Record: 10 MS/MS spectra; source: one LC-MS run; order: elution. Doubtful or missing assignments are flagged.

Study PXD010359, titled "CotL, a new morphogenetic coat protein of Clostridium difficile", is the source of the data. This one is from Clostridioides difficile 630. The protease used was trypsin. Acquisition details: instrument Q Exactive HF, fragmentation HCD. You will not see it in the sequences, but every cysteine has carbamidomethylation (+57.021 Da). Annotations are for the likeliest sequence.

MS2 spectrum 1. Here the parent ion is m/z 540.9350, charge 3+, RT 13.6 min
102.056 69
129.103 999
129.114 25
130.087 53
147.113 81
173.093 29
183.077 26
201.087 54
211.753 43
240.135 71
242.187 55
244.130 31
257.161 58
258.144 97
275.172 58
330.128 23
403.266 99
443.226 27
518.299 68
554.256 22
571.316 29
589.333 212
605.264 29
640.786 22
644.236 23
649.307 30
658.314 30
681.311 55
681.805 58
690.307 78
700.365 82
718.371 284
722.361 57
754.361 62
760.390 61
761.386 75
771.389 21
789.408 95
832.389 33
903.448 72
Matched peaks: {"y1-H2O": 129.103, "y6": 718.371, "y5": 589.333, "y3": 403.266, "y2-NH3": 258.144, "y7": 789.408, "y6-H2O": 700.365, "y1": 147.113, "y12 2+": 690.307, "y8": 903.448, "Imm-E": 102.056, "y4": 518.299, "y13 2+": 754.361, "y2": 275.172, "y2-H2O": 257.161, "y12-NH3 2+": 681.805, "y13-CH4SO 2+": 722.361, "y12-H2O 2+": 681.311, "b2": 242.187, "int. EA": 201.087, "y1-NH3": 130.087, "b7": 832.389, "int. DK": 244.130, "y12-CH4SO 2+": 658.314, "int. EA-CO": 173.093, "b5": 571.316, "y8-H2O 2+": 443.226, "int. EA-H2O": 183.077, "int. EAE": 330.128, "y7-H2O": 771.389}
Interpretation: IKEAEM[+15.9949]NAEADKQK - 0.99
Mass error: +0.4 ppm
Bond coverage: 11 of 13
Organism: Clostridioides difficile

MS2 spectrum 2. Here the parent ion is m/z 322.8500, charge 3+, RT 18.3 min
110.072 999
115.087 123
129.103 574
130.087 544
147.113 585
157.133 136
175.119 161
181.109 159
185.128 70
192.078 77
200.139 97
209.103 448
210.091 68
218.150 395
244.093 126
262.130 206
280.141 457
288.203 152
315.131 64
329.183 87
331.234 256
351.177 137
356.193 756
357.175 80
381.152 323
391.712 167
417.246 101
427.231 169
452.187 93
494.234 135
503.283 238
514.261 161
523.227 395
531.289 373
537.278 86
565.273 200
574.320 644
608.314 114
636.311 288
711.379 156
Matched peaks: {"Imm-H": 110.072, "y7 2+": 356.193, "y6": 574.320, "y1": 147.113, "y1-H2O": 129.103, "y1-NH3": 130.087, "int. AAH": 280.141, "int. AH": 209.103, "y2": 218.150, "int. HAGD": 381.152, "b7": 636.311, "y3": 331.234, "y5": 503.283, "y9 2+": 427.231, "y8 2+": 391.712, "int. AH-CO": 181.109, "y7": 711.379, "int. AAHA": 351.177, "a2": 157.133, "int. AGD": 244.093, "a7": 608.314, "y2-H2O": 200.139, "int. AGDI": 357.175, "b2": 185.128}
Interpretation: IAAHAGDIAK - 0.99
Mass error: -1.3 ppm
Bond coverage: 8 of 9
Organism: Clostridioides difficile

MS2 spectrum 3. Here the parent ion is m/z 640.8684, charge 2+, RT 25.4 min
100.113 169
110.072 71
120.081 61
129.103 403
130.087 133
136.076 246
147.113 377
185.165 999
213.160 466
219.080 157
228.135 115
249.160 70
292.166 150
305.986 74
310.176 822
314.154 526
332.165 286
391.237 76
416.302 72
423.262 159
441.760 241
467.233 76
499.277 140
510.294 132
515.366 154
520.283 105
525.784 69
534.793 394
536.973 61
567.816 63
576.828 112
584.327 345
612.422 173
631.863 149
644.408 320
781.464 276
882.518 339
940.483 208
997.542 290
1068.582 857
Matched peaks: {"a2": 185.165, "y9": 1068.582, "b2": 213.160, "y1-H2O": 129.103, "y9 2+": 534.793, "y1": 147.113, "y10 2+": 584.327, "y7": 882.518, "y5": 644.408, "y8": 997.542, "y6": 781.464, "y7 2+": 441.760, "y4": 515.366, "precursor-H2O 2+": 631.863, "y8 2+": 499.277, "y1-NH3": 130.087, "y6 2+": 391.237, "y3": 416.302, "Imm-H": 110.072, "y9-H2O 2+": 525.784, "b10 2+": 567.816}
Interpretation: IVADTHEVLRK - 0.99
Mass error: -2.0 ppm
Bond coverage: 9 of 10
Organism: Clostridioides difficile

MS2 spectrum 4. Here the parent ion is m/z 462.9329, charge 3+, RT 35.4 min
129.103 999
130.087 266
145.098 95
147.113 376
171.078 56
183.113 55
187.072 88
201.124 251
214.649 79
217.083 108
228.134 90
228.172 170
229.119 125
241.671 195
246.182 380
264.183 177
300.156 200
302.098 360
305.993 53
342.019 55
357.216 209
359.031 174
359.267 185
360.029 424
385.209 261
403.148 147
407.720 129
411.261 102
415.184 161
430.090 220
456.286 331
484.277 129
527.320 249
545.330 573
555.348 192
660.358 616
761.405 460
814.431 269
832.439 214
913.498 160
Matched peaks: {"y1-H2O": 129.103, "y6": 660.358, "y5": 545.330, "y7": 761.405, "y2": 246.182, "y1": 147.113, "int. DGE": 302.098, "b4": 456.286, "y8-H2O": 814.431, "y1-NH3": 130.087, "int. EV-CO": 201.124, "y5-H2O": 527.320, "y8": 832.439, "b3": 357.216, "int. GEI": 300.156, "b5": 555.348, "y3": 359.267, "b2": 228.172, "int. DGEI": 415.184, "y9-H2O": 913.498, "int. TDGE": 403.148, "y8-H2O 2+": 407.720, "int. EV": 229.119, "int. TD": 217.083, "int. GE": 187.072}
Interpretation: VKEVVATDGEIVK - 0.99
Mass error: +0.2 ppm
Bond coverage: 10 of 12
Organism: Clostridioides difficile

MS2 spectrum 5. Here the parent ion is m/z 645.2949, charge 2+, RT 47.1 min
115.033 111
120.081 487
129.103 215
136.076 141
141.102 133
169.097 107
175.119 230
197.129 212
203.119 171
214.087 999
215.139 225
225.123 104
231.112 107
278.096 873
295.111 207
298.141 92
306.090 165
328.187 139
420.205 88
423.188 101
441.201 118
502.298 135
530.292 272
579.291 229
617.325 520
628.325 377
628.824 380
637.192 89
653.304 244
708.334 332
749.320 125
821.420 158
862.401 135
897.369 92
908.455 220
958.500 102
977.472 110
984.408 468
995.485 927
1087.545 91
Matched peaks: {"y9": 995.485, "Imm-F": 120.081, "y6": 708.334, "y1": 175.119, "y5": 579.291, "y8": 908.455, "b2": 295.111, "y7": 821.420, "y9-H2O": 977.472, "b2-CH4SO": 231.112}
Interpretation: FM[+15.9949]SSIEAMTTR - 0.99
Mass error: -3.0 ppm
Bond coverage: 6 of 10
Organism: Clostridioides difficile

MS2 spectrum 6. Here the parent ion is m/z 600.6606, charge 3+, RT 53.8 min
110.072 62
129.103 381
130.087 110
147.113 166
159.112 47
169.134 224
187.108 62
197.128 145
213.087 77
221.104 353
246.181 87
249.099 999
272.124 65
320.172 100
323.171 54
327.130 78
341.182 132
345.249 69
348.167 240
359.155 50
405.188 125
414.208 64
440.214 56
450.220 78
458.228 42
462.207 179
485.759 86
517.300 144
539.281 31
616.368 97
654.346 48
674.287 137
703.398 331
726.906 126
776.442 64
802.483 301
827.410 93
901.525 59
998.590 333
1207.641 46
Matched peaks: {"b2": 249.099, "y1-H2O": 129.103, "a2": 221.104, "y10": 998.590, "y7": 703.398, "b3": 348.167, "int. PV-CO": 169.134, "b5": 462.207, "y1": 147.113, "int. PV": 197.128, "y5": 517.300, "b7": 674.287, "int. PDK": 341.182, "y15 2+": 726.906, "b4": 405.188, "y1-NH3": 130.087, "a3": 320.172, "y6": 616.368, "y2": 246.181, "int. GGPD": 327.130, "b9 2+": 450.220, "int. PD": 213.087, "y3": 345.249, "int. VGD": 272.124, "y16 2+": 776.442, "int. VS": 187.108, "Imm-H": 110.072, "y9": 901.525, "int. SVGD": 359.155, "int. VS-CO": 159.112}
Interpretation: [-17.0265]-QHVGGPDKPVVSVGDVVK - 0.99
Mass error: +1.2 ppm
Bond coverage: 13 of 17
Organism: Clostridioides difficile

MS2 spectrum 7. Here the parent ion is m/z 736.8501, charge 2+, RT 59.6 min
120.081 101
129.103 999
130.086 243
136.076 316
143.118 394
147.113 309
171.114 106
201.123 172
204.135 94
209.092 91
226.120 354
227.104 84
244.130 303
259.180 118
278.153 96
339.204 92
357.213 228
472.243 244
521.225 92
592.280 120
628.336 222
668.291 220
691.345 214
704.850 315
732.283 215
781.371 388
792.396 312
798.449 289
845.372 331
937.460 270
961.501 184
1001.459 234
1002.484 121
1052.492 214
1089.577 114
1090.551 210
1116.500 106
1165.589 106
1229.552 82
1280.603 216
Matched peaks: {"y1-H2O": 129.103, "y6-CH4SO": 781.371, "b2-H2O": 226.120, "y6": 845.372, "precursor-CH4SO 2+": 704.850, "y1": 147.113, "b2": 244.130, "y8-CH4SO": 937.460, "b4": 472.243, "y1-NH3": 130.086, "y8": 1001.459, "b3": 357.213, "b6": 628.336, "y5-CH4SO": 668.291, "y11-CH4SO": 1280.603, "y5": 732.283, "y9-CH4SO": 1052.492, "y9": 1116.500, "Imm-F": 120.081, "y2": 278.153, "y4-CH4SO": 521.225, "b3-H2O": 339.204, "b2-NH3": 227.104, "y10": 1229.552}
Interpretation: KDIDGVIFCM[+15.9949]MK - 0.95
Mass error: -1.1 ppm
Bond coverage: 7 of 11
Organism: Clostridioides difficile

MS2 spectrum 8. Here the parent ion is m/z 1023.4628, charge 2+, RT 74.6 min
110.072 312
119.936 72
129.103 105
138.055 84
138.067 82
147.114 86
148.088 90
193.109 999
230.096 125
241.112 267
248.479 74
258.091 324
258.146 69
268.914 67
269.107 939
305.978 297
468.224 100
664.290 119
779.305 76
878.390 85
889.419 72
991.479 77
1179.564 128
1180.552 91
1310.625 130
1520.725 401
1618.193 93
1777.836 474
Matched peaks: {"b2": 269.107, "y15": 1777.836, "y13": 1520.725, "int. PC": 258.091, "Imm-H": 110.072, "a2": 241.112, "y10": 1179.564, "int. PC-CO": 230.096, "y5": 664.290, "y1-H2O": 129.103, "y1": 147.114, "y7": 878.390, "y8": 991.479, "y15 2+": 889.419, "y2-H2O": 258.146}
Interpretation: HMPCPLMSTIVDDCIEK - 0.90
Mass error: +1.0 ppm
Bond coverage: 7 of 16

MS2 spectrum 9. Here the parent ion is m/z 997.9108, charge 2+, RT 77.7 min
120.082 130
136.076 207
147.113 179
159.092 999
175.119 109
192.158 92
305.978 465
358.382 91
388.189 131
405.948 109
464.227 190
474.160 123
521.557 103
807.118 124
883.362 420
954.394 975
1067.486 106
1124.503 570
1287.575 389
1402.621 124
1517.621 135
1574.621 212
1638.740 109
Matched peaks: {"Imm-W": 159.092, "y8": 954.394, "y10": 1124.503, "y7": 883.362, "y11": 1287.575, "y14": 1574.621, "Imm-Y": 136.076, "y4": 464.227, "y13": 1517.621, "int. WGDD": 474.160, "y1": 175.119, "y9": 1067.486}
Interpretation: AYWGDDYGIACCVSAMR - 0.99
Mass error: -2.5 ppm
Bond coverage: 9 of 16
Organism: Clostridioides difficile

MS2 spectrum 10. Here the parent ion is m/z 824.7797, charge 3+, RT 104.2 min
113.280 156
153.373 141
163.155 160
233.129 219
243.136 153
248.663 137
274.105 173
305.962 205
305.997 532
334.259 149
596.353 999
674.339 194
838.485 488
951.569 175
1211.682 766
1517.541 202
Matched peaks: {"y5": 596.353, "y10": 1211.682, "y7": 838.485, "y8": 951.569, "b3": 274.105, "int. LE": 243.136}
Interpretation: GDTIALMTPIFTPYLEIPNLPR - 0.60